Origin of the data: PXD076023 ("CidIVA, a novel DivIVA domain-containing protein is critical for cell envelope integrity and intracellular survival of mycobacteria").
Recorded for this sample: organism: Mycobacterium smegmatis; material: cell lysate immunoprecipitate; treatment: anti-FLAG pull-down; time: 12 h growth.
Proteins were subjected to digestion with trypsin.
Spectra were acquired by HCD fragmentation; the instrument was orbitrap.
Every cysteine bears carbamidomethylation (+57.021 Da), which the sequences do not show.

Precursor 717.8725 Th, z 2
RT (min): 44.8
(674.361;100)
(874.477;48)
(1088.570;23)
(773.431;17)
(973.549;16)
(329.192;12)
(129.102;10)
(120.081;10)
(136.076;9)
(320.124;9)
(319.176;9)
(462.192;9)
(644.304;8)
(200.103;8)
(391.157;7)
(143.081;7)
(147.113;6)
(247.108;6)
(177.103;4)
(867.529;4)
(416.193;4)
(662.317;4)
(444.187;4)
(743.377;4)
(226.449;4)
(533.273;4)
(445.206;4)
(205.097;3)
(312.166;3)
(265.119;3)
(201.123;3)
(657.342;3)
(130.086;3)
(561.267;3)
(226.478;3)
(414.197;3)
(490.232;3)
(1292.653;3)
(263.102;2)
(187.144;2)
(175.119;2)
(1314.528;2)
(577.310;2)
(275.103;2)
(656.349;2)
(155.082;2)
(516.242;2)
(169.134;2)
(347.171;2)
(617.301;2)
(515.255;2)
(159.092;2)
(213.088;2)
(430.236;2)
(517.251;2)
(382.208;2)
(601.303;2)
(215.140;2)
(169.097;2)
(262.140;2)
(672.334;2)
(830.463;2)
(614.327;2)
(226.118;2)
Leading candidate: AAGFDVTVPFTPGR [near certain]
Modifications: none
Chemical formula: C66H99N17O19
Calculated mass: 1433.7303 Da
Mass error: +0.1 ppm
Bonds covered: 11 of 13
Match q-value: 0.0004
Peak assignments:
immonium F: 120.081
b2: 143.081
internal PG: 155.082
y1: 175.119
internal GF-28: 177.103
b3: 200.103
internal VT: 201.123
internal GF: 205.097
internal FD: 263.102
y3-17: 312.166
a4: 319.176
internal GFD: 320.124
y3: 329.192
b4: 347.171
y4: 430.236
b5-18: 444.187
b5: 462.192
a6: 533.273
b6: 561.267
y5: 577.310
b7-18: 644.304
y6-18: 656.349
y6-17: 657.342
b7: 662.317
y6: 674.361
b8-18: 743.377
y7: 773.431
y8: 874.477
y9: 973.549
y10: 1088.570
y12: 1292.653